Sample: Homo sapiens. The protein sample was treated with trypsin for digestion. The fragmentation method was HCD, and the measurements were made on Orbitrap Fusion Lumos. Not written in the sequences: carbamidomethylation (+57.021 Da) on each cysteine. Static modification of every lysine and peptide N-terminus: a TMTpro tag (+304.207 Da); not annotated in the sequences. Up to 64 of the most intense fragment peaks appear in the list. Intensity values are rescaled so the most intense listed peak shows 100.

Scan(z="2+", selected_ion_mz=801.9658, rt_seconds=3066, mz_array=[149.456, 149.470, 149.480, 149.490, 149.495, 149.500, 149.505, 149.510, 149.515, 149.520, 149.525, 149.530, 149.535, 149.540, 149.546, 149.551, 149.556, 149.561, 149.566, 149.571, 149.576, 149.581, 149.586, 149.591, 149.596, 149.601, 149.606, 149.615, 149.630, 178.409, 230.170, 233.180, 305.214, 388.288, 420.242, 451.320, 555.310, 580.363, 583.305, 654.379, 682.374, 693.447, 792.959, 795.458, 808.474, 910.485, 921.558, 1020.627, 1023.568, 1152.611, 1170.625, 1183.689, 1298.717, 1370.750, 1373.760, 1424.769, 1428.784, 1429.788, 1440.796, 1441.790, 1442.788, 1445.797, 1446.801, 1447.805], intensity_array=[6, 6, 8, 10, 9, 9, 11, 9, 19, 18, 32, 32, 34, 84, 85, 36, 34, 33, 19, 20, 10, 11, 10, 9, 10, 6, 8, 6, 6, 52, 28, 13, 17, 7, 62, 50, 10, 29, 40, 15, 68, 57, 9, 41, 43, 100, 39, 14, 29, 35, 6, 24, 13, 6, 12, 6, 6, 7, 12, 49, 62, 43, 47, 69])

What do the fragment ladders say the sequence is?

Converting the precursor at m/z 801.9658 (2+) to neutral mass gives 1601.917 Da.

y series from the C-terminal end, starting value H2O + H+ (19.018):
y1 451.320: +432.302 = K(+304.21)
y2 580.363: +129.043 = E
y3 693.447: +113.084 = L/I
y4 808.474: +115.027 = D
y5 921.558: +113.084 = L/I
y6 1020.627: +99.069 = V
y7 1183.689: +163.062 = Y
From the last y ion to the whole peptide (MH+): 419.24 = D with the terminal +304.21

Reading from the N-terminal end, the b series starts at a proton (1.007):
b1 420.242: +419.235 = D with the terminal +304.21
b2 583.305: +163.063 = Y
b3 682.374: +99.069 = V
b4 795.458: +113.084 = L/I
b5 910.485: +115.027 = D
b6 1023.568: +113.083 = L/I
b7 1152.611: +129.043 = E
Spacing between the final b ion and MH+ minus water: 432.30 = K(+304.21)

This spectrum was matched to DYVIDLEK, which has a computed mass of 1601.916 Da. Caveat: nothing in these steps tells L from I.

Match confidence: 99%
Fragment assignments:
305.214  tag ion
420.242  b1
451.320  y1
555.310  a2
580.363  y2
583.305  b2
654.379  a3
682.374  b3
693.447  y3
792.959  precursor-H2O++
795.458  b4
808.474  y4
910.485  b5
921.558  y5
1020.627  y6
1023.568  b6
1152.611  b7
1183.689  y7